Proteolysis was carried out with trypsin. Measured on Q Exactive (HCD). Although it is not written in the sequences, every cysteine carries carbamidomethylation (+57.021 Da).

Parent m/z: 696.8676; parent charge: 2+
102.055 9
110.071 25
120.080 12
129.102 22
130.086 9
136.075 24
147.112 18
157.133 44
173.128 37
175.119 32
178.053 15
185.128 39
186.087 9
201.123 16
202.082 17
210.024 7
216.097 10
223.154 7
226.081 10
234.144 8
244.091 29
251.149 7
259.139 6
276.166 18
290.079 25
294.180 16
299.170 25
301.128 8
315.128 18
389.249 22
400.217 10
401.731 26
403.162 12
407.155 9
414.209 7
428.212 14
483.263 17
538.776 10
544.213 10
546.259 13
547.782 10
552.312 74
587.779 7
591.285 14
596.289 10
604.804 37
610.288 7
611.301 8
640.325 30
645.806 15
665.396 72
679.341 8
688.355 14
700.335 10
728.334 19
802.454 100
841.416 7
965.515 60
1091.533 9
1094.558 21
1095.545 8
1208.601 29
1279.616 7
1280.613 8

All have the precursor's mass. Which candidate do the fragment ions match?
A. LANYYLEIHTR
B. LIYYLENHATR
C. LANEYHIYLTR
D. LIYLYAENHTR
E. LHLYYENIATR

Choose C, LANEYHIYLTR. Per candidate, the matched b and y ions number 9 for A, 3 for B, 19 for C, 3 for D and 4 for E.

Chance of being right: 0.99
Fragment ions: 102.055 (Imm-E), 110.071 (Imm-H), 136.075 (Imm-Y), 157.133 (a2), 175.119 (y1), 185.128 (b2), 186.087 (AN internal), 216.097 (NE-CO internal), 223.154 (HI-CO internal), 226.081 (NE-H2O internal), 244.091 (NE internal), 251.149 (HI internal), 259.139 (y2-NH3), 276.166 (y2), 299.170 (b3), 301.128 (YH internal), 315.128 (ANE internal), 389.249 (y3), 400.217 (a4), 401.731 (y6++), 407.155 (NEY internal), 414.209 (YHI internal), 428.212 (b4), 483.263 (y7++), 538.776 (y8-H2O++), 544.213 (NEYH internal), 547.782 (y8++), 552.312 (y4), 596.289 (y9-NH3++), 604.804 (y9++), 640.325 (y10++), 665.396 (y5), 688.355 (p-NH3++), 700.335 (a6), 728.334 (b6), 802.454 (y6), 841.416 (b7), 965.515 (y7), 1094.558 (y8), 1208.601 (y9)